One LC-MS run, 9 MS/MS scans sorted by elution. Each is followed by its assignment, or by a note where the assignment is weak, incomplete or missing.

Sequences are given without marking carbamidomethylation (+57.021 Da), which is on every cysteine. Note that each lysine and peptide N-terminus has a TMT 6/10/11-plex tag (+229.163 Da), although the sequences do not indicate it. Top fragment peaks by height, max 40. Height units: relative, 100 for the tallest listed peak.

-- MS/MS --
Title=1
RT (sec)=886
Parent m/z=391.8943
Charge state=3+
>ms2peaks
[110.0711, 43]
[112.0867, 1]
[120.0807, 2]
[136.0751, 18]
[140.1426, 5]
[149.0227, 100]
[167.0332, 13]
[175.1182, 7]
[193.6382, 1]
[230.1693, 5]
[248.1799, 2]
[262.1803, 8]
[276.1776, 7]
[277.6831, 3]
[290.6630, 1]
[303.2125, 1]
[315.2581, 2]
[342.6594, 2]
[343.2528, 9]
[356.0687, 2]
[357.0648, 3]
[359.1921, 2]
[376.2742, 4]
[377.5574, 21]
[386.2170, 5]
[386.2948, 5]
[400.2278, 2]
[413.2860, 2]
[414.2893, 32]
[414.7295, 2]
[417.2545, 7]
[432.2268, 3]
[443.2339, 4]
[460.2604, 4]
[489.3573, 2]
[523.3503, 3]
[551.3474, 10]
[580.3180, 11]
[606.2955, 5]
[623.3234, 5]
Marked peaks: nothing assigned
Possible identities: unassigned
Neutral mass: 1172.661 Da

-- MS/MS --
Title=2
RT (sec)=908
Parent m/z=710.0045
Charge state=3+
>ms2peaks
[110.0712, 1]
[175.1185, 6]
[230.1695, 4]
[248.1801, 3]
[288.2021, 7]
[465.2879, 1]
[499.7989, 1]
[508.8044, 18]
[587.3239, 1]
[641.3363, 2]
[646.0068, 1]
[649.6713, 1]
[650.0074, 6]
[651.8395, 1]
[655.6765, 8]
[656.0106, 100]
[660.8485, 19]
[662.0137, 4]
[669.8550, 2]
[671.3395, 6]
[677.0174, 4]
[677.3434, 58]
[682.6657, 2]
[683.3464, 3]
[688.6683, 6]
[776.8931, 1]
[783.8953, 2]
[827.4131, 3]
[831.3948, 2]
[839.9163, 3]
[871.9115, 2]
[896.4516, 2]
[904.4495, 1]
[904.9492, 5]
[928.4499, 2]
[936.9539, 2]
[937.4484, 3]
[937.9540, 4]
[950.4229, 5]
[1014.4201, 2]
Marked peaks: nothing assigned
Possible identities: no reliable match
Neutral mass: 2126.992 Da

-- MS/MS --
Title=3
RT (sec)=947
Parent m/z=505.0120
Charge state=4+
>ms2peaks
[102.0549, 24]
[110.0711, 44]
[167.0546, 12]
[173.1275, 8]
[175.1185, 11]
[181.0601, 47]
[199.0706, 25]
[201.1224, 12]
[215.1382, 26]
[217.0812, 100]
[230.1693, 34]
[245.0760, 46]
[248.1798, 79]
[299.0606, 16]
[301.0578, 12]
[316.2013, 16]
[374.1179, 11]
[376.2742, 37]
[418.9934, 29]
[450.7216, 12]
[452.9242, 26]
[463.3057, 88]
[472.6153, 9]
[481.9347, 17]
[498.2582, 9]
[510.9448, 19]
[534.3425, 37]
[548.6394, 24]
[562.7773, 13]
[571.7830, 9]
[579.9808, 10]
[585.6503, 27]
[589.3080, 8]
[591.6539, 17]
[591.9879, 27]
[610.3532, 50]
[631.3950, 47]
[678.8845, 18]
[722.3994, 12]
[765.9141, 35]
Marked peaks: 102.05 -> Imm-E, 110.07 -> Imm-H, 230.17 -> intact tag, 316.20 -> y4(2+), 376.27 -> y1, 463.31 -> y2, 534.34 -> y3, 631.40 -> y4
Possible identities:
- DEELSSHGSQSPASK	probable, 85%
From protein: Eukaryotic translation initiation factor 4B (eif4ba, A0A0R4IMF6)
Neutral mass: 2016.019 Da

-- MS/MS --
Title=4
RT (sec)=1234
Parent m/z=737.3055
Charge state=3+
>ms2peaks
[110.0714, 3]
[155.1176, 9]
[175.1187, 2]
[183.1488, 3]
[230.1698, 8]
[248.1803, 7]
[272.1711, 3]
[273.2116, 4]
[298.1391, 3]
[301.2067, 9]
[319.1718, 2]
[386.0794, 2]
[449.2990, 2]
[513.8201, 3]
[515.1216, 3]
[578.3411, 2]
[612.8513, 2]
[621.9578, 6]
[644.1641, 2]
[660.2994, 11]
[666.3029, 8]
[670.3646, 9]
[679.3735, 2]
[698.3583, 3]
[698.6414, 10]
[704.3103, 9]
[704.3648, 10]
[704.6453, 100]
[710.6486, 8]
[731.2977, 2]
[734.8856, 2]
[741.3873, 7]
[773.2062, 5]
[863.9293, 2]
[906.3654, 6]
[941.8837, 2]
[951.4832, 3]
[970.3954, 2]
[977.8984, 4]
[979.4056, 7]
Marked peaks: nothing assigned
Possible identities: unidentified
Neutral mass: 2208.895 Da

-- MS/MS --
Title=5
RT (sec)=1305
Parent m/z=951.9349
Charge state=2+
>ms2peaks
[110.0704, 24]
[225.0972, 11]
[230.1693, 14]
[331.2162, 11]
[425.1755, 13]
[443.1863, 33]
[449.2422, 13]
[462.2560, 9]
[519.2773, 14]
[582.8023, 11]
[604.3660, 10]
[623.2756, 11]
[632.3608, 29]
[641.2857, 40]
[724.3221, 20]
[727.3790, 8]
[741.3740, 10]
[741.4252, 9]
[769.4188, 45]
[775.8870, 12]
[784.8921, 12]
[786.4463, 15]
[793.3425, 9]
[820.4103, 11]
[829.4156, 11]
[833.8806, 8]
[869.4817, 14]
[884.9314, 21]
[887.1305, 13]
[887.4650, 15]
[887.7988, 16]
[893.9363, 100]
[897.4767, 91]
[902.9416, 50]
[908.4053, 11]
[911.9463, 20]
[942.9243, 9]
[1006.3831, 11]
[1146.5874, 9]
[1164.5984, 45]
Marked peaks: 110.07 -> Imm-H, 225.10 -> HS internal, 230.17 -> intact tag, 331.22 -> b1, 425.18 -> y4-H2O, 443.19 -> y4, 462.26 -> b2, 519.28 -> b3, 582.80 -> b9-H3PO4(2+), 604.37 -> a4, 623.28 -> y6-H2O, 632.36 -> b4, 641.29 -> y6, 724.32 -> y7-H3PO4, 741.43 -> a5, 769.42 -> b5, 829.42 -> b14-H3PO4(2+), 833.88 -> b13-H2O(2+), 869.48 -> a6, 897.48 -> b6, 902.94 -> parent-H3PO4(2+), 908.41 -> y9-H3PO4, 942.92 -> parent-H2O(2+), 1006.38 -> y9, 1164.60 -> b9-H3PO4
Possible identities:
- TMGLHQPST(+79.97)PTHSAE	probable, 95%
From protein: Dual specificity mitogen-activated protein kinase kinase 2 (map2k2a, Q1LY62)
Neutral mass: 1901.855 Da

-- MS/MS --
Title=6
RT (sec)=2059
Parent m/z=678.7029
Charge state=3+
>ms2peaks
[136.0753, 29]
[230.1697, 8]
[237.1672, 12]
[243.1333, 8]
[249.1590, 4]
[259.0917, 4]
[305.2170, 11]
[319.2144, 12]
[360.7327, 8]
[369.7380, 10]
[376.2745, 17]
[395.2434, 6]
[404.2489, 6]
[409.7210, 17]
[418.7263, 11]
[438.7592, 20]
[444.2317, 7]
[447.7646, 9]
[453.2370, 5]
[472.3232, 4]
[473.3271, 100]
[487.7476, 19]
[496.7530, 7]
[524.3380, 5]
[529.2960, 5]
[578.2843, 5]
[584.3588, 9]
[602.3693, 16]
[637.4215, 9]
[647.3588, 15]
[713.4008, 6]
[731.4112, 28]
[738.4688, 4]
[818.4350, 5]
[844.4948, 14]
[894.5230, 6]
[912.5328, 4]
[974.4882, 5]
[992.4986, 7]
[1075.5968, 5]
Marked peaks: nothing assigned
Possible identities: unidentified
Neutral mass: 2033.087 Da

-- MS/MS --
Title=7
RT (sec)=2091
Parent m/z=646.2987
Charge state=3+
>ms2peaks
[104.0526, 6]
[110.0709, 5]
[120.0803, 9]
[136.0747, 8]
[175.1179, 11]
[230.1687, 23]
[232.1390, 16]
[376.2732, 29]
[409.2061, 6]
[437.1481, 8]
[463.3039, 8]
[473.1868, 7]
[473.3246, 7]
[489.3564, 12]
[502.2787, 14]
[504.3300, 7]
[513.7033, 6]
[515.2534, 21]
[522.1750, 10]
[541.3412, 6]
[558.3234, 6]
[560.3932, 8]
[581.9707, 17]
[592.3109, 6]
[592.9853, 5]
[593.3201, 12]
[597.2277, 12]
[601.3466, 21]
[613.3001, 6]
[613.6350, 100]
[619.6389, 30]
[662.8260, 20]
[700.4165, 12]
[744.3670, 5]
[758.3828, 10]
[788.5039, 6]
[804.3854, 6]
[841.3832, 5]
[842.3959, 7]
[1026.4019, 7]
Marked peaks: 136.07 -> Imm-Y, 175.12 -> y1, 230.17 -> intact tag, 232.14 -> y2, 513.70 -> y10-H3PO4(2+), 613.64 -> parent-H3PO4(3+), 700.42 -> b5, 1026.40 -> y10-H3PO4
Possible identities:
- ATLANIPVGS(+79.97)Y(+79.97)DGGGR	uncertain, 40%
Neutral mass: 1935.874 Da

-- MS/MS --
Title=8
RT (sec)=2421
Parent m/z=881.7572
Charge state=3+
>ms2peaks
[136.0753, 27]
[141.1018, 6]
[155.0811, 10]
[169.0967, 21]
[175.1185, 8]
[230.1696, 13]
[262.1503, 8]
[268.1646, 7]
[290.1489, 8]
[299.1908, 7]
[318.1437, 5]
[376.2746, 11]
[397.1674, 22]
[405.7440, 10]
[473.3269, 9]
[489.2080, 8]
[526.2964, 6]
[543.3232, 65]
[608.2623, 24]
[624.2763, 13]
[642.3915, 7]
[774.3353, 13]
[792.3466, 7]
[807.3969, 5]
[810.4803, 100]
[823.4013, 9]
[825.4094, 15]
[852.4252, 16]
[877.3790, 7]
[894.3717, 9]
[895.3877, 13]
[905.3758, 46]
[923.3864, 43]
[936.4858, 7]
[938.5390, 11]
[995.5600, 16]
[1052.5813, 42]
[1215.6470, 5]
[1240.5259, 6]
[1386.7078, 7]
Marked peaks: nothing assigned
Possible identities: no reliable match
Neutral mass: 2642.250 Da

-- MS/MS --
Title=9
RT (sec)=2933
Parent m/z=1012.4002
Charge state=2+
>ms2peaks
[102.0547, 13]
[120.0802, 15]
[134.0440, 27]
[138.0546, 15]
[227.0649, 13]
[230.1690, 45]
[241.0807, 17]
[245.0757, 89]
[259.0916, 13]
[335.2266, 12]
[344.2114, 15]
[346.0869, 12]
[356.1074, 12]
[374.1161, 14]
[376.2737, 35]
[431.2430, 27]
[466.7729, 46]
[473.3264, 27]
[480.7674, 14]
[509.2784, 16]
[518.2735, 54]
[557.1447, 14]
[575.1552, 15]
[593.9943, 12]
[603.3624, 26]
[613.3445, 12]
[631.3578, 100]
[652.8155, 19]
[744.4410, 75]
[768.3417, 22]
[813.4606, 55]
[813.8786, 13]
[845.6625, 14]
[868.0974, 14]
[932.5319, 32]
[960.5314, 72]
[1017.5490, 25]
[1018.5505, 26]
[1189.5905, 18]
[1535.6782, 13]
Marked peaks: 102.05 -> Imm-E, 120.08 -> Imm-F, 134.04 -> y1, 230.17 -> intact tag, 241.08 -> EE-H2O internal, 245.08 -> y2-H2O, 259.09 -> EE internal, 344.21 -> b1, 346.09 -> DDD internal, 374.12 -> y3-H2O, 431.24 -> b2, 518.27 -> b3, 603.36 -> a4, 613.34 -> b4-H2O, 631.36 -> b4, 744.44 -> b5, 813.46 -> b6-H3PO4, 960.53 -> b7-H3PO4, 1017.55 -> b8-H3PO4, 1018.55 -> b8-H3PO4+i, 1189.59 -> b10-H3PO4
Possible identities:
- NSSLLS(+79.97)FGGDDDDEED	secure, 99%
From protein: Uncharacterized protein KIAA1143 homolog (wu:fa20b03, F1Q4N6)
Neutral mass: 2022.786 Da

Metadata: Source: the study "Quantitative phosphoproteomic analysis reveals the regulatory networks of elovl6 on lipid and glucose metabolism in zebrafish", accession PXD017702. The sample analysed here came from Danio rerio. Enzymatic digestion was performed using trypsin. Spectra were acquired by HCD fragmentation; the instrument was Q Exactive Plus.